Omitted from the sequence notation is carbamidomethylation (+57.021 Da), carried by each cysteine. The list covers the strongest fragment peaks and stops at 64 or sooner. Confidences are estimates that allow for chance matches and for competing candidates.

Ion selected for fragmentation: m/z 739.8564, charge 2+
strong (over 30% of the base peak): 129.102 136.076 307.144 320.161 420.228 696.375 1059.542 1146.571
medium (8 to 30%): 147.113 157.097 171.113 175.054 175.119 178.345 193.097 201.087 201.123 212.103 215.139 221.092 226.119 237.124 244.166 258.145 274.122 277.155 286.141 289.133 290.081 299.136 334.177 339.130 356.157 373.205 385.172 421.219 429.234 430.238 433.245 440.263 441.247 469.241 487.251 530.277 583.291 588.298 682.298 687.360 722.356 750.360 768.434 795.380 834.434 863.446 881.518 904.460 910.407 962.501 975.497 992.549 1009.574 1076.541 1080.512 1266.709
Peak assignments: 147.113 (y1 +K) | 904.460 (y7) | 975.497 (y8 +A) | 1076.541 (y9 +T) | 175.054 (b1 +(carb)-M) | 290.081 (b2 +D) | 129.102 (y1-H2O) | 258.145 (y2-H2O)
Best hit: (carb)-MDLTAEELKEEK
Posterior probability: 35%
Lower-ranked matches: -
Precursor neutral mass: 1477.698 Da

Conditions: Biological source: Arabidopsis thaliana. Sample conditions: material: whole seedlings; time: 11 days old. Peptides were produced with trypsin as the protease. Spectra were acquired by HCD fragmentation; the instrument was Orbitrap Fusion Lumos.